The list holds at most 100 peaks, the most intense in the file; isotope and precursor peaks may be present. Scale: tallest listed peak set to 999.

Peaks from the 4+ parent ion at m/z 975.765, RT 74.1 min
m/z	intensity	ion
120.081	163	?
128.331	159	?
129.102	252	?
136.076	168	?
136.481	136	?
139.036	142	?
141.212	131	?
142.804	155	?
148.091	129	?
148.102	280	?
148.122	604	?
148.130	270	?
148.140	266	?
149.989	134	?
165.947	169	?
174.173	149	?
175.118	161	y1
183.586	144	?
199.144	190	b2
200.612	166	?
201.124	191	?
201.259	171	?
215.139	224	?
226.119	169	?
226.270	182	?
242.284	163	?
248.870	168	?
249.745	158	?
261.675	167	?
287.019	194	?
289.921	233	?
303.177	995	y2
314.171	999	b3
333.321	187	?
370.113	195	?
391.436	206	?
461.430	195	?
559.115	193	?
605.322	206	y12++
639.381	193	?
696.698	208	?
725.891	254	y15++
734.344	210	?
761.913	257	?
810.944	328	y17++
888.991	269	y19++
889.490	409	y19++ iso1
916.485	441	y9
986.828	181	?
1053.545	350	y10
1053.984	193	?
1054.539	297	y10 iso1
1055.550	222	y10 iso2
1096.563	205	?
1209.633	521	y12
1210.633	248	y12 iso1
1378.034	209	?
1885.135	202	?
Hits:
1. VVDIPQM[Oxidation]GTHSTADTVGLTALGVVAAAVGVHAVASAVDQR (0.90)
Elemental formula: C167H279N49O56S
Theoretical neutral mass: 3899.0211 Da
Bonds covered: 10 of 39
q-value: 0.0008
Observed mass: 3899.031 Da
Order not shown by the fragments: I4-L21, G22-V23, V24-A25, A26-V28, G29-V30, A32-D38

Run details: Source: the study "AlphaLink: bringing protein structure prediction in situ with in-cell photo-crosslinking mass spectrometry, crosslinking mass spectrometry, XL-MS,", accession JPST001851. This sample is of Escherichia coli origin. Conditions of this sample: run type: fraction series; strain: K12; material: cells; treatment: photo-leucine labelling and in-cell UV crosslinking; dose: 0.75 mM photo-leucine; time: 22 h growth; medium: M9 minimal medium with 0.2% glucose; extract: membrane fraction, crosslinked peptides enriched by SCX and SEC; fraction: SCX20_SEC6. Proteolysis was carried out with trypsin. The instrument was Orbitrap Fusion Lumos.